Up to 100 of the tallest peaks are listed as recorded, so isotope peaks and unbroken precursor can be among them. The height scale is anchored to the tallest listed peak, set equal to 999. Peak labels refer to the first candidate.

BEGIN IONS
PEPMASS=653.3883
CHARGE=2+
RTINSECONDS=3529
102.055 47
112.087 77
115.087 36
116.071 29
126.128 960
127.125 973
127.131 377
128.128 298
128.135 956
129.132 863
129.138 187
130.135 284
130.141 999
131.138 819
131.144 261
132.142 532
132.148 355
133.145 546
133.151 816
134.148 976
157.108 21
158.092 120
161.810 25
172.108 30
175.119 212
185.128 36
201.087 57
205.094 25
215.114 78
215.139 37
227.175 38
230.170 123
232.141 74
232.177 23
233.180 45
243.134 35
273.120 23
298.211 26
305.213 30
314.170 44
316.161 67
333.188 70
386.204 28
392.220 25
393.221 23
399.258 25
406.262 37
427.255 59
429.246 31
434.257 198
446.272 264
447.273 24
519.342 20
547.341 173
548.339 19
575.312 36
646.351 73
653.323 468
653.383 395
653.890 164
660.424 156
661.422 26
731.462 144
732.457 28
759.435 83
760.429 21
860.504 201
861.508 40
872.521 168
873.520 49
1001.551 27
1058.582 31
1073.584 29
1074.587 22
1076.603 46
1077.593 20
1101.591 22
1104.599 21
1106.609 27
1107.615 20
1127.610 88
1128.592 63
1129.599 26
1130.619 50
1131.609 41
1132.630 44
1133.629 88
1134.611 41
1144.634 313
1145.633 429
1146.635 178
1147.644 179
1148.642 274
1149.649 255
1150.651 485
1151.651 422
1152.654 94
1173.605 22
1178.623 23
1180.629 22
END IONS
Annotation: 175.12 [y1], 232.14 [y2], 333.19 [y3], 446.27 [y4], 575.31 [y5], 646.35 [y6], 759.44 [y7], 872.52 [y8], 434.26 [b1], 547.34 [b2], 660.42 [b3], 731.46 [b4], 860.50 [b5], 157.11 [y1-18], 158.09 [y1-17], 215.11 [y2-17], 316.16 [y3-17], 429.25 [y4-17], 406.26 [a1], 519.34 [a2], 653.38 [precursor^2+], 298.21 [int(ILA)], 314.17 [int(LAE)], 427.26 [int(ILAE)], 102.06 [imm(E)], 112.09 [imm(R-17)], 305.21 [whole tag], 126.13 [tag reporter], 127.13 [tag reporter], 127.13 [tag reporter], 128.13 [tag reporter], 128.14 [tag reporter], 129.13 [tag reporter], 129.14 [tag reporter], 130.14 [tag reporter], 130.14 [tag reporter], 131.14 [tag reporter], 131.14 [tag reporter], 132.14 [tag reporter], 132.15 [tag reporter], 133.15 [tag reporter], 133.15 [tag reporter], 134.15 [tag reporter], 447.27 [y4 M+1], 548.34 [b2 M+1], 653.89 [precursor^2+ M+1], 661.42 [b3 M+1], 861.51 [b5 M+1], 873.52 [y8 M+1]
Peptide call: (+304.21)-EILAELTGR, probability 99%
Chemical formula: C51[13C]7H101N13[15N]2O18 | Theoretical neutral mass: 1304.7625 Da | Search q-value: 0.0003 | Source protein: Pyruvate dehydrogenase E1 component subunit alpha, somatic form, mitochondrial (PDHA1, P08559) | Protein positions: 133-141 | Protein's organism: Homo sapiens | Precursor neutral mass: 1304.762 Da | Order not fixed by the main ion series: none

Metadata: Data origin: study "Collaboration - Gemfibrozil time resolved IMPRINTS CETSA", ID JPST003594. The biological material was derived from Homo sapiens. Sample conditions: strain: PC3; fraction: 12. Digestion protease: trypsin. Fragmentation: HCD; instrument: Q Exactive.